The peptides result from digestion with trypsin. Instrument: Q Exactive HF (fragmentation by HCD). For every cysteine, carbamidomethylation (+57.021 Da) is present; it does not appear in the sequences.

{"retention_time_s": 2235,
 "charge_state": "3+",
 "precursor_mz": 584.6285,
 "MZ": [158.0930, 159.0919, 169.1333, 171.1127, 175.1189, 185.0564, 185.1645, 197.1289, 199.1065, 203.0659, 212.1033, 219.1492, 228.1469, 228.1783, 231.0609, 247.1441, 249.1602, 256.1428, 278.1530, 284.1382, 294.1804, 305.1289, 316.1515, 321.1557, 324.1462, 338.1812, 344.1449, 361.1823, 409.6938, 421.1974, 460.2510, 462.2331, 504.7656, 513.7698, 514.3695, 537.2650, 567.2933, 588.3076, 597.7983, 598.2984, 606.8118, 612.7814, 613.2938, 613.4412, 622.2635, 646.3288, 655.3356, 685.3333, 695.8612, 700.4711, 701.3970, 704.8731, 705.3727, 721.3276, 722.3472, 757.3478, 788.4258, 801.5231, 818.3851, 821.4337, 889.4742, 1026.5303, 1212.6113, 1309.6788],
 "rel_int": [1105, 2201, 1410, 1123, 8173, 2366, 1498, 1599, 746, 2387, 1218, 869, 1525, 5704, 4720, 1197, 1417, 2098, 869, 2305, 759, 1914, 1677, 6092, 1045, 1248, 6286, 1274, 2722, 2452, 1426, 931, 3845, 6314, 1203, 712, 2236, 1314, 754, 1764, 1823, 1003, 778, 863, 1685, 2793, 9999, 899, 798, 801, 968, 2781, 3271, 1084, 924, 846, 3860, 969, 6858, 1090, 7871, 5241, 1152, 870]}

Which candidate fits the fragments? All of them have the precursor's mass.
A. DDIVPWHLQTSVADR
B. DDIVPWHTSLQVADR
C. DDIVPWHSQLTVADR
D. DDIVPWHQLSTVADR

Candidate B, DDIVPWHTSLQVADR. The number of matched b and y ions is 13 for A, 15 for B, 13 for C and 13 for D.

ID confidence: 99%
Fragment annotation: 158.09 [y1-NH3], 159.09 [imm W], 169.13 [int VP-CO], 171.11 [int VA], 175.12 [y1], 197.13 [int VP], 203.07 [a2], 231.06 [b2], 256.14 [int PW-CO], 284.14 [int PW], 316.15 [a3], 324.15 [int WH], 344.14 [b3], 361.18 [y3], 421.20 [int PWH], 460.25 [y4], 504.77 [y9-H2O++], 513.77 [y9++], 588.31 [y5], 597.80 [y10-H2O++], 598.30 [y10-NH3++], 606.81 [y10++], 646.33 [y11-H2O++], 655.34 [y11++], 695.86 [y12-H2O++], 701.40 [y6], 704.87 [y12++], 705.37 [y12++ isotope], 788.43 [y7], 889.47 [y8], 1026.53 [y9], 1212.61 [y10]